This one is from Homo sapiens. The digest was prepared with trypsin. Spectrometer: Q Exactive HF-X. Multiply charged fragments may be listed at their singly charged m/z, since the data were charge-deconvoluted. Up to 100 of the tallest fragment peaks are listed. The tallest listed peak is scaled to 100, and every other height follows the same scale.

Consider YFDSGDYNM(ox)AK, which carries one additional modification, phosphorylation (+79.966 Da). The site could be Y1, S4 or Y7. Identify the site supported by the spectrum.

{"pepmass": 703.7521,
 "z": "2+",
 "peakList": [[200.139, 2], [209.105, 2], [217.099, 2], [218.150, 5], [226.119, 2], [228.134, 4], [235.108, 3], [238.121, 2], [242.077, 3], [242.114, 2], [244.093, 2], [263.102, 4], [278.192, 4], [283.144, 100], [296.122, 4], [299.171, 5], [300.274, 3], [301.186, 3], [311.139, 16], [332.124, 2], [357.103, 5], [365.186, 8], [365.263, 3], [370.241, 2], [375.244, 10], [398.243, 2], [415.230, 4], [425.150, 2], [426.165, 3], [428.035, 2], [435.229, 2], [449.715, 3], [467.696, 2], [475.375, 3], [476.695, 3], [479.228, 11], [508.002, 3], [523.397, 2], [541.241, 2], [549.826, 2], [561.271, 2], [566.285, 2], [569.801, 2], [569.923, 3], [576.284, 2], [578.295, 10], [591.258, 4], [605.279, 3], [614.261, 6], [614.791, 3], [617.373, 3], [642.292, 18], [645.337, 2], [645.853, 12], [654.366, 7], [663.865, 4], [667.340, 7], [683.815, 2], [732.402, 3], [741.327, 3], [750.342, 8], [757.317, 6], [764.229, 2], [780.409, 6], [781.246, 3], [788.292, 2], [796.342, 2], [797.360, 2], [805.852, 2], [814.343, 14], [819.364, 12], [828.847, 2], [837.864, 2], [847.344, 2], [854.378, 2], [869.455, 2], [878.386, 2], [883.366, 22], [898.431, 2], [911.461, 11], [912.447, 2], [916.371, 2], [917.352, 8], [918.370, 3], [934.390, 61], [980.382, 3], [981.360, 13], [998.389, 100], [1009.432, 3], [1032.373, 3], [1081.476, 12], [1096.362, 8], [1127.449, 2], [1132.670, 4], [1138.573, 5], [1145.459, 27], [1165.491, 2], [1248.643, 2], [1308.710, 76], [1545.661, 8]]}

The modification is on S4: YFDS(ph)GDYNM(ox)AK. Evidence: b2 at 311.139, b3 at 426.165 and y9 at 1096.362. Fits S4. Does not fit Y1. Localization to S4 is in line with y5 at 642.292, y6 at 757.317 and y7 at 814.343; localization to Y7 is not.

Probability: 99%
Peak labels: 218.15 [y2]; 365.19 [y3]; 479.23 [y4]; 642.29 [y5]; 757.32 [y6]; 814.34 [y7]; 1096.36 [y9]; 311.14 [b2]; 426.17 [b3]; 200.14 [y2-H2O]; 301.19 [y3-CH4SO]; 415.23 [y4-CH4SO]; 578.30 [y5-CH4SO]; 750.34 [y7-CH4SO]; 883.37 [y8-H3PO4]; 998.39 [y9-H3PO4]; 1032.37 [y9-CH4SO]; 1145.46 [y10-H3PO4]; 283.14 [a2]; 235.11 [internal FD-CO]; 263.10 [internal FD]; 425.15 [internal YNM(ox)]